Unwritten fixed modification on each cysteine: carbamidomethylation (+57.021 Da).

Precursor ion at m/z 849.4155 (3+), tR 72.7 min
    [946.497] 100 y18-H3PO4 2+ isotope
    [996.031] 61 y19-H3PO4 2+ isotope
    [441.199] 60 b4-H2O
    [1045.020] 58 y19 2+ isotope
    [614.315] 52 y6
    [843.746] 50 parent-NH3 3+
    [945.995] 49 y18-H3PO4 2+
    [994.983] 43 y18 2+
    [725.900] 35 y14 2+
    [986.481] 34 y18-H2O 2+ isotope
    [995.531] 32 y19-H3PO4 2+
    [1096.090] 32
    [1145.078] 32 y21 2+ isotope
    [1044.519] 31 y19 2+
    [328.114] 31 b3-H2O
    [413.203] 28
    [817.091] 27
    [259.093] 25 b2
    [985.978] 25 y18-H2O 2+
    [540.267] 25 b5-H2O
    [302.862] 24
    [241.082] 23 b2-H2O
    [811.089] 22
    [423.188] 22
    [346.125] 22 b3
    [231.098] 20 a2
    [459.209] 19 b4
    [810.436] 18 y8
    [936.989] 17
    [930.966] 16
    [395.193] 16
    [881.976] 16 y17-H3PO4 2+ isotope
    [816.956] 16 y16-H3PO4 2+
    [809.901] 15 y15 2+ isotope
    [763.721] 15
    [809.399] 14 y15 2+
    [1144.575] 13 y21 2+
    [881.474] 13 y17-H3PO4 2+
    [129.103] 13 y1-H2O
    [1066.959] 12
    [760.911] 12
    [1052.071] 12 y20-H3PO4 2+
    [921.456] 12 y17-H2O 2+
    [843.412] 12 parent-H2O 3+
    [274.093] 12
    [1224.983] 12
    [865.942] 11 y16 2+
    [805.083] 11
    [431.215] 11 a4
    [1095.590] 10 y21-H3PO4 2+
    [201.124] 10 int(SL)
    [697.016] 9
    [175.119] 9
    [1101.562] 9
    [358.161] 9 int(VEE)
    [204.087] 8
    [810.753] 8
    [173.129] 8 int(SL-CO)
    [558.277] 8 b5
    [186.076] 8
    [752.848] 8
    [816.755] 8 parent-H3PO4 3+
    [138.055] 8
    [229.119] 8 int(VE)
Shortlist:
  EESLVEELS[+79.9663]PASEKKPVPPSEGK: high
Explained intensity: 76%; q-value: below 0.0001; Protein match: Bcl-2-like protein 13 (BCL2L13, Q9BXK5); Protein positions: 418-440; Protein's organism: Homo sapiens; Observed mass: 2545.225 Da

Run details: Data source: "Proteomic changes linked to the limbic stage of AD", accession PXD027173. The sample analysed here came from Homo sapiens. Enzyme: trypsin. Fragment spectra were generated by HCD and measured on Q Exactive HF.